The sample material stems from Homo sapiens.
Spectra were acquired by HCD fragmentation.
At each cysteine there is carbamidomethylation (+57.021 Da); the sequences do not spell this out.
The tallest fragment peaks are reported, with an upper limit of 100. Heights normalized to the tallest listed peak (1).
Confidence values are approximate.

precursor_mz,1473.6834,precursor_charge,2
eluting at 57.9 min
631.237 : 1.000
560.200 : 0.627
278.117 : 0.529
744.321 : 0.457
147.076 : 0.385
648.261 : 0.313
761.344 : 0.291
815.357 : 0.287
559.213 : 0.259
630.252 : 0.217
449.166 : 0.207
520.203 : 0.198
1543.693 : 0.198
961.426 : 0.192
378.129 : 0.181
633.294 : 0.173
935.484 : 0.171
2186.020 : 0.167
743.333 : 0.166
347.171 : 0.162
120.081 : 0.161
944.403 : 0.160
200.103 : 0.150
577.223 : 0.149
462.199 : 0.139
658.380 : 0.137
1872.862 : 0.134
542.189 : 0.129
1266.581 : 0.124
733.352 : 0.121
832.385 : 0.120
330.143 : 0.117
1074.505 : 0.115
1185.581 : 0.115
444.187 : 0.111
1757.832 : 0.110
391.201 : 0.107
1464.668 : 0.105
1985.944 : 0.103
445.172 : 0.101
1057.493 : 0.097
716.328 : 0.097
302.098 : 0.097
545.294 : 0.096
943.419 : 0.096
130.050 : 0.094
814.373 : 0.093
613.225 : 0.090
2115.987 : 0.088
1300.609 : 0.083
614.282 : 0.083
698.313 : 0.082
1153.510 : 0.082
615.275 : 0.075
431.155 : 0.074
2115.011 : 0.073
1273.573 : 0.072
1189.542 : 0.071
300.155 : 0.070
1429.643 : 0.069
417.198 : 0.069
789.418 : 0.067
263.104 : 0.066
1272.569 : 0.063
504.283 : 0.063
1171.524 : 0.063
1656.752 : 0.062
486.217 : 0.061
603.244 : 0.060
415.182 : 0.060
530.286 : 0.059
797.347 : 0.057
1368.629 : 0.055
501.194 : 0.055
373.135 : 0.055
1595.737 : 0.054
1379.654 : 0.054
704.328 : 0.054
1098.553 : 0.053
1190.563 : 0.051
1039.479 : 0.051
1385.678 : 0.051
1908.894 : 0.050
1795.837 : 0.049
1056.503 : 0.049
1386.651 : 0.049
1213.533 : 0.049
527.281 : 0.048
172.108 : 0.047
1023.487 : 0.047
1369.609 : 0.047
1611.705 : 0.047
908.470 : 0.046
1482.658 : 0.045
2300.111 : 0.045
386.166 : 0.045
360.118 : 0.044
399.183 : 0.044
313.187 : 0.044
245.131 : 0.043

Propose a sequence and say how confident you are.
QAFDDAIAELDTLNEDSYKDSTLIMQ
Estimated confidence: near certain

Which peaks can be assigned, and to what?
- 631.237: b6-NH3
- 560.200: b5-NH3
- 278.117: y2
- 744.321: b7-NH3
- 147.076: y1
- 648.261: b6
- 761.344: b7
- 815.357: b8-NH3
- 559.213: b5-H2O
- 630.252: b6-H2O
- 449.166: internal AFDD
- 1543.693: y13
- 961.426: b9
- 378.129: internal FDD
- 935.484: y8
- 2186.020: y19
- 743.333: b7-H2O
- 347.171: b3
- 120.081: imm F
- 944.403: b9-NH3
- 200.103: b2
- 577.223: b5
- 462.199: b4
- 1872.862: y16
- 733.352: a7
- 832.385: b8
- 330.143: b3-NH3
- 1074.505: b10
- 1185.581: y10
- 444.187: b4-H2O
- 1757.832: y15
- 391.201: y3
- 1464.668: prec-H2O^2+
- 1985.944: y17
- 445.172: b4-NH3
- 1057.493: b10-NH3
- 302.098: internal DDA
- 943.419: b9-H2O
- 130.050: y1-NH3
- 814.373: b8-H2O
- 1300.609: y11
- 2115.011: y18
- 1273.573: b12-NH3
- 1189.542: b11
- 300.155: internal DAI
- 1429.643: y12
- 417.198: internal DSTL
- 263.104: internal FD
- 1272.569: b12-H2O
- 504.283: y4
- 1171.524: b21^2+
- 1656.752: y14
- 415.182: internal DDAI
- 1098.553: y9
- 1385.678: b13-H2O
- 1056.503: b10-H2O
- 1386.651: b13-NH3
- 1213.533: b22-NH3^2+
- 172.108: a2
- 245.131: internal IM

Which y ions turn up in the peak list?
y1, y2, y3, y4, y8, y9, y10, y11, y12, y13, y14, y15, y16, y17, y18 and y19.

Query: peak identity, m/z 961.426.
The peak at m/z 961.426 is b9: the first 9 residues (QAFDDAIAE), charge 1+.

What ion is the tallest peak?
m/z 631.237 represents b6-NH3, namely the first 6 residues (QAFDDA), charge 1+ after loss of ammonia.

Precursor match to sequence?
The theoretical value, m/z 1473.6817, yields a relative error of +1.2 ppm.